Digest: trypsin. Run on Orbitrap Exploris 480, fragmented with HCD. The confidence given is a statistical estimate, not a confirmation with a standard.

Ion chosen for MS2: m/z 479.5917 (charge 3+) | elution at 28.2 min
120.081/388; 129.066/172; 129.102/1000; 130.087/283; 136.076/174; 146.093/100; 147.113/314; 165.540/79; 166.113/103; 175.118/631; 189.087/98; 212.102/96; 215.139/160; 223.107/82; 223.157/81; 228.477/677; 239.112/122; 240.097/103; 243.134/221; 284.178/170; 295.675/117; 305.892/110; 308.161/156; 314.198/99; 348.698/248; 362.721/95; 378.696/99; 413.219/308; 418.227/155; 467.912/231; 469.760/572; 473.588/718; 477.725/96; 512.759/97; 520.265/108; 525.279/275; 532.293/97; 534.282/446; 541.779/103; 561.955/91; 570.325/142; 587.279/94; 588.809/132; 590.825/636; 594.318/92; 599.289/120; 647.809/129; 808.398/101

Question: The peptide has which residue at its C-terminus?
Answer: Arginine (R)

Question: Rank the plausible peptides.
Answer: QQLELEEVHRR (0.99)

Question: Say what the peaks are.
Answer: y2²⁺ (166.11); y1 (175.12); internal LE-CO (215.14); b2-H2O (239.11); b2-NH3 (240.10); internal LE (243.13); y4²⁺ (284.18); y5²⁺ (348.70); y6²⁺ (413.22); y7²⁺ (469.76); parent-H2O³⁺ (473.59); y8-H2O²⁺ (525.28); y8²⁺ (534.28); y9²⁺ (590.83); b5-H2O (594.32); y6-NH3 (808.40)

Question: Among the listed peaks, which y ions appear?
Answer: y1, y2, y4, y5, y6, y7, y8 and y9.

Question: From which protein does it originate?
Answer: Centrosomal protein of 131 kDa (CEP131, Q9UPN4), residues 1029 to 1039.

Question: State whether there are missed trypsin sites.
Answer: 1, namely after R10.